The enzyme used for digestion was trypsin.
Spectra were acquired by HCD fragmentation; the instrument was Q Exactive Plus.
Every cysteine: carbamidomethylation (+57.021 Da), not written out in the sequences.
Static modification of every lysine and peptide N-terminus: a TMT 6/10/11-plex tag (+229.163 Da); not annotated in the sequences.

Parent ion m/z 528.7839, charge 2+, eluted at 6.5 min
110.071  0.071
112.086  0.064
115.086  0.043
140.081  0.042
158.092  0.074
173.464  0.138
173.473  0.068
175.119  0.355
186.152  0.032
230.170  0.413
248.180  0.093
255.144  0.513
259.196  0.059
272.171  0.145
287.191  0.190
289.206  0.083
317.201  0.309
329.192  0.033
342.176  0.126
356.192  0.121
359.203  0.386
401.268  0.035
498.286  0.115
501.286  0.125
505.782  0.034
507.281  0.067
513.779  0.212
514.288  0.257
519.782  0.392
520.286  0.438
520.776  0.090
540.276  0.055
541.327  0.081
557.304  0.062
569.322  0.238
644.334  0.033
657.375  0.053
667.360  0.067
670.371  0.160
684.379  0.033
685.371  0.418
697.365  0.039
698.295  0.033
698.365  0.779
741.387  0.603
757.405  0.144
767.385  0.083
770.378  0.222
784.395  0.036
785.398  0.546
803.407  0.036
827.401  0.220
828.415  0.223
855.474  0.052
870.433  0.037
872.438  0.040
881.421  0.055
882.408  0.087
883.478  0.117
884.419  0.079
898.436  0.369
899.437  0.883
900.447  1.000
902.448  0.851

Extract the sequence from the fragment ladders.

Neutral precursor mass: 1055.553 Da, from m/z 528.7839 at charge 2+.

The y ions, taken from the C-terminus, build up from water plus a proton (19.018):
y1 175.119: +156.101 = R
y2 272.171: +97.052 = P
y3 359.203: +87.032 = S
y(n) 770.378: +411.175 = an unresolved gap
Taking the last y ion from MH+ leaves 286.18 = G with the terminal +229.16

The b-ion series, read from the N-terminus, with a start of 1.007 (one proton):
b1 287.191: +286.184 = G with the terminal +229.16
b3 498.286: +211.095 = maybe N + P; order not shown
b4 569.322: +71.036 = A
b5 698.365: +129.043 = E
b6 785.398: +87.033 = S
From the last b ion up to MH+ less water: 253.15 = maybe P + R; order not shown

Reading, N- to C-terminus: G(211.095 Da)AESPR (unresolved stretches are given as masses).

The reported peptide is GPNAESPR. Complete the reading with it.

211.095: PN, 211.096 by calculation
Calculated mass 1055.556 Da; observed 1055.553 Da.

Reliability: confident
Ions assigned: [(112.086, "Imm-R-NH3"), (158.092, "y1-NH3"), (175.119, "y1"), (230.170, "tag ion"), (255.144, "y2-NH3"), (259.196, "a1"), (272.171, "y2"), (287.191, "b1"), (342.176, "y3-NH3"), (359.203, "y3"), (498.286, "b3"), (519.782, "parent-H2O++"), (520.286, "parent-H2O++ isotope"), (541.327, "a4"), (569.322, "b4"), (670.371, "a5"), (698.365, "b5"), (757.405, "a6"), (767.385, "b6-H2O"), (770.378, "y7"), (785.398, "b6")]
Probably mixed in: SPSPSPTR/2 at m/z 529.29, with b3 501.286, y5 557.304, y6 644.334, b5 685.371, y7 741.387